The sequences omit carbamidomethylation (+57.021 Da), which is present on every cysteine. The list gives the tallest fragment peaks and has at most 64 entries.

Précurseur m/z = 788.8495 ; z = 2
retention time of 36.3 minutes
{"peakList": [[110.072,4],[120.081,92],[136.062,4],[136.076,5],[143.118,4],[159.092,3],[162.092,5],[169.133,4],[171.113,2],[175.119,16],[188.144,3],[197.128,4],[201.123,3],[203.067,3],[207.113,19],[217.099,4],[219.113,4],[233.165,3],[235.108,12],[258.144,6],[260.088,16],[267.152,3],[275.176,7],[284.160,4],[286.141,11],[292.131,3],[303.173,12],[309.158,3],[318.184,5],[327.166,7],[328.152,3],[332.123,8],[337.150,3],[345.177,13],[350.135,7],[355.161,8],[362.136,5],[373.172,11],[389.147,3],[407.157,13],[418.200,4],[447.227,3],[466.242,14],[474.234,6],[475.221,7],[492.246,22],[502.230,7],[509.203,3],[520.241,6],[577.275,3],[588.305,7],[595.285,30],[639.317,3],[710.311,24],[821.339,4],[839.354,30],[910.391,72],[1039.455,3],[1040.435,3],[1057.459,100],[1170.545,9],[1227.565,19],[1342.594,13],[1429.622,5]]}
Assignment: FSDGLFAEDEYQR
Probability correct: 99%
Formula: C70H97N17O25
Monoisotopic mass: 1575.6842 Da
Precursor mass error: +0.2 ppm
Intensity explained: 81%
Bond coverage: 11 of 12
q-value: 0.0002
Protein's organism: Saccharomyces cerevisiae
Measured neutral mass: 1575.684 Da
Cleavage: one end was not made by the enzyme
Peak labels: {"imm(F)": 120.081, "imm(Y)": 136.076, "int(GL-CO)": 143.118, "int(GL)": 171.113, "y1": 175.119, "int(SD)": 203.067, "a2": 207.113, "b2-H2O": 217.099, "int(FA)": 219.113, "b2": 235.108, "int(SDG)": 260.088, "int(DGL)": 286.141, "int(YQ)": 292.131, "int(GLF)": 318.184, "b3-H2O": 332.123, "b3": 350.135, "int(SDGL)": 373.172, "b4-H2O": 389.147, "b4": 407.157, "y3": 466.242, "a5": 492.246, "b5-H2O": 502.230, "b5": 520.241, "y4-H2O": 577.275, "y4": 595.285, "y5": 710.311, "y6-H2O": 821.339, "y6": 839.354, "y7": 910.391, "y8-H2O": 1039.455, "y8-NH3": 1040.435, "y8": 1057.459, "y9": 1170.545, "y10": 1227.565, "y11": 1342.594, "y12": 1429.622}

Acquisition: Sample from Saccharomyces cerevisiae. Sample conditions: material: affinity-purified protein complexes from cell lysate; medium: YPD rich medium; time: grown to OD600 1.0; extract: anti-FLAG or IgG bead affinity purification, on-bead trypsin digest. Digestion: trypsin. Recorded with HCD fragmentation (instrument: Q Exactive HF).